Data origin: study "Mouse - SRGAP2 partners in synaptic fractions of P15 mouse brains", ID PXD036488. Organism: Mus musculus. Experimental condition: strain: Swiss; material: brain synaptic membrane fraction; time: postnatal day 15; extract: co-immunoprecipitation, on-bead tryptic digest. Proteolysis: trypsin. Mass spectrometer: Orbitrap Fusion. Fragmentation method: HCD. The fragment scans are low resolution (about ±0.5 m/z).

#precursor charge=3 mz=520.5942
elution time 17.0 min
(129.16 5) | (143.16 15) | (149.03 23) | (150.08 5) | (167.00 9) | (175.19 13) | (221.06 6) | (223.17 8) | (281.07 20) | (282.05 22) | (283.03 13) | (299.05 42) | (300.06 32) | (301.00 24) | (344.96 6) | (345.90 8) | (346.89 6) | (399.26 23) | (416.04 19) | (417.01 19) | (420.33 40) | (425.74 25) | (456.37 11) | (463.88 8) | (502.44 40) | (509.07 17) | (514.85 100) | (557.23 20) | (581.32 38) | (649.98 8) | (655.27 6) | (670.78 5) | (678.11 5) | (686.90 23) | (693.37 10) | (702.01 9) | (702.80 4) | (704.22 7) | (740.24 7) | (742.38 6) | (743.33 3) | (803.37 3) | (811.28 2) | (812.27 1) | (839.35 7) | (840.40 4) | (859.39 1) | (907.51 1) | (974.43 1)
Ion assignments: 175.19: y1 +R | 399.26: y3 +HS | 502.44: y8 2+ | 425.74: y10 3+ +RD | 557.23: b5 | 704.22: b6 +F | 803.37: b7 +V | 581.32: b10 2+ +SRD | 649.98: b11 2+ +H | 693.37: b12 2+ +S | 839.35: y7-NH3 | 143.16: a2 | 514.85: precursor-H2O 3+ | 840.40: y7-NH3 iso1
Peptide: GLDRDFVSRDHSR (0.99)
Modified residues: none; Theoretical neutral mass: 1558.7601 Da; Mass error: +0.5 ppm; Share of listed intensity explained: 43%; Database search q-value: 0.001; Source protein: Tight junction protein 2 (Tjp2, Q9Z0U1); Position in protein: 198-210; Taxon: Mus musculus; Order not fixed by the main ion series: G1-D3, R4-D5, S8-D10